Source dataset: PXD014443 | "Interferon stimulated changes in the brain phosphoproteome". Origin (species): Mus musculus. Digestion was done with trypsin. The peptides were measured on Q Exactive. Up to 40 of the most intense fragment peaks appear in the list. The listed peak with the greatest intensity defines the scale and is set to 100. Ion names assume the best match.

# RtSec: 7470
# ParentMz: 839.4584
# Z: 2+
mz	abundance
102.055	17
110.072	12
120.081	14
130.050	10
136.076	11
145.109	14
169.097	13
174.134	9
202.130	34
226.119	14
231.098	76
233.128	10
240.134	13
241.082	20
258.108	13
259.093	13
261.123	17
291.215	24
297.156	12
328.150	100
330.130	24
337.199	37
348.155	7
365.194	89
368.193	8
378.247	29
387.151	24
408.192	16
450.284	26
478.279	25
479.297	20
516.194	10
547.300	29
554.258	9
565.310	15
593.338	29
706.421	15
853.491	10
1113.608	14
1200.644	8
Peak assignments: y1 291.22, y2 378.25, y3 479.30, y4 593.34, y5 706.42, y6 853.49, y8 1113.61, y9 1200.64, b1 202.13, b2 365.19, b3 478.28, b4 565.31, b4-H2O 547.30, a1 174.13, a2 337.20, a3 450.28, PY-CO internal 233.13, PY internal 261.12, SPY internal 348.16, PYF internal 408.19, immonium F 120.08, immonium Y 136.08, intact tag 145.11
Candidate sequences:
  (itraq4)-GYISPYFINTSK(itraq4) - 99%
Chemical formula: C74[13C]6H120N16[15N]2O21; Calculated monoisotopic mass: 1676.9017 Da; Cleavages seen: 10 of 11; Protein match: 60 kDa heat shock protein, mitochondrial (Hspd1, P63038); Location: 222-233; Species: Mus musculus; Neutral mass: 1676.902 Da; Residues whose order the peaks leave open: P5-Y6